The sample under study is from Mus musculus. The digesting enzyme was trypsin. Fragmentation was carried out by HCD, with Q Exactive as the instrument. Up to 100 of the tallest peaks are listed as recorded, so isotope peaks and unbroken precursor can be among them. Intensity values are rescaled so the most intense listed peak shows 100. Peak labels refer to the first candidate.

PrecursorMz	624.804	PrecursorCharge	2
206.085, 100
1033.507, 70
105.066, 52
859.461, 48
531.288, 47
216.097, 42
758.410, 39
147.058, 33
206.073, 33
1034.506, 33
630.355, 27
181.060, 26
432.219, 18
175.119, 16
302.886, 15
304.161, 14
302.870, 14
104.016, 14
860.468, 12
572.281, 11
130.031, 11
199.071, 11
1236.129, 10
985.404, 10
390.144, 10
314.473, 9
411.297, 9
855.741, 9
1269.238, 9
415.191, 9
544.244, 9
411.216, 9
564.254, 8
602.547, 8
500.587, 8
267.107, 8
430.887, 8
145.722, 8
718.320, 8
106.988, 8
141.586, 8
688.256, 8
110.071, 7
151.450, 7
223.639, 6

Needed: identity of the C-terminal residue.
R, arginine.

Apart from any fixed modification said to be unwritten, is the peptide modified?
Yes, this peptide has propionamide on C3.

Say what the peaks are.
y1 at 175.119; y2 at 304.161; y3 at 432.219; y4 at 531.288; y5 at 630.355; y6 at 758.410; y7 at 859.461; y8 at 1033.507; b2 at 216.097; b3 at 390.144; b6 at 718.320; y3-NH3 at 415.191; y9-H2O++ at 572.281; b2-NH3 at 199.071; y7 M+1 at 860.468; y8 M+1 at 1034.506

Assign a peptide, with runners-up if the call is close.
SQC[Propionamide]TQVVQER - fairly high, 90%

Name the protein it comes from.
Desmoplakin (Dsp, E9Q557), residues 1815 to 1824.

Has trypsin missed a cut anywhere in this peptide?
Zero missed sites.

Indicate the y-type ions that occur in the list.
y1, y2, y3, y4, y5, y6, y7 and y8.

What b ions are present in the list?
b2, b3 and b6.